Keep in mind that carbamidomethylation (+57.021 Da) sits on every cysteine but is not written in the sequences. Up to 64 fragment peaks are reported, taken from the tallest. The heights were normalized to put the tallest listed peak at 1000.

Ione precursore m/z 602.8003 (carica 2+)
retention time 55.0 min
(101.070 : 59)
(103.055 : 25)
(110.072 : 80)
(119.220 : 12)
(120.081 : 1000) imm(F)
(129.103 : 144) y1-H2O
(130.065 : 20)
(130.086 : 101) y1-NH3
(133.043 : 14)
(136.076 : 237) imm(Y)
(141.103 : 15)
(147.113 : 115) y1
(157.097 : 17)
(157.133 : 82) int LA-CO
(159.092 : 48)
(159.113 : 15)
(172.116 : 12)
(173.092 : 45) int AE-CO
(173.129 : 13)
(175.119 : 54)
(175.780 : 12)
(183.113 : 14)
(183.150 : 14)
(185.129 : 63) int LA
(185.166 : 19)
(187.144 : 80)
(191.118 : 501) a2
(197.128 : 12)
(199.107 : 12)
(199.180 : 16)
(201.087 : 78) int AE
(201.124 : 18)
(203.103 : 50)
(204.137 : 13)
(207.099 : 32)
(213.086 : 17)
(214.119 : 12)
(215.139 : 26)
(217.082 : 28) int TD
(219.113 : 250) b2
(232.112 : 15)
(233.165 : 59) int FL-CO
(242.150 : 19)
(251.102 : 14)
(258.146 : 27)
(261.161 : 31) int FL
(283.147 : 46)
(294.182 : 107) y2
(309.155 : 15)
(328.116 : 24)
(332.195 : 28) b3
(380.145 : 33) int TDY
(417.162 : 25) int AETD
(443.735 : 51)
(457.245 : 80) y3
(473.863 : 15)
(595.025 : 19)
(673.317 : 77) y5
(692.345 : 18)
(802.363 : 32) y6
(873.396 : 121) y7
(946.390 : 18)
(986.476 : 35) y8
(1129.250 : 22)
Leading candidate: AFLAETDYFK, probability 99%
PTMs: none | Elemental formula: C58H81N11O17 | Calculated mass: 1203.5812 Da | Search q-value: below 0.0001

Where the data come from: The sample: material: cell pellet. Digestion protease: trypsin. The instrument in this experiment was Q Exactive.